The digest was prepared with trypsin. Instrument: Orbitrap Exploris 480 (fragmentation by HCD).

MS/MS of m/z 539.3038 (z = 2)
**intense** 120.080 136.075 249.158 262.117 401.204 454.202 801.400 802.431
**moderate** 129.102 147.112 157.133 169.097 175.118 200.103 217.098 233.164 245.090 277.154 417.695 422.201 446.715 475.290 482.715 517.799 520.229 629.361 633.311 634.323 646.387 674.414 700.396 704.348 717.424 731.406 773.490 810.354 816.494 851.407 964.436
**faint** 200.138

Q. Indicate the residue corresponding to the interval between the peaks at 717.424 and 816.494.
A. The gap amounts to 99.070; the matching residue is valine (V) at residue mass 99.068.

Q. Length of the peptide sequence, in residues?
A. 9 residues in total.

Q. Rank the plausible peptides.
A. FNVAK[Carbamyl]SLQK
Match confidence: good

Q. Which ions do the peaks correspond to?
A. imm(F) 120.080; b2 262.117; y6 717.424; y7 816.494; y1 147.112; y4 475.290; y1-H2O 129.102; y6-NH3 700.396; y5-NH3 629.361; y5 646.387; b2-NH3 245.090

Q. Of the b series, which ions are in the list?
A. b2.

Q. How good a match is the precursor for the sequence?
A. With a calculated m/z of 539.3062, the error comes to -4.4 ppm.

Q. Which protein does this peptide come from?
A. Serine/threonine-protein phosphatase 2A 65 kDa regulatory subunit A alpha isoform (PPP2R1A, P30153), residues 538 to 546; number of other genes with the same peptide: 1.

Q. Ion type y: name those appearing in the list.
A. y1, y4, y5, y6 and y7.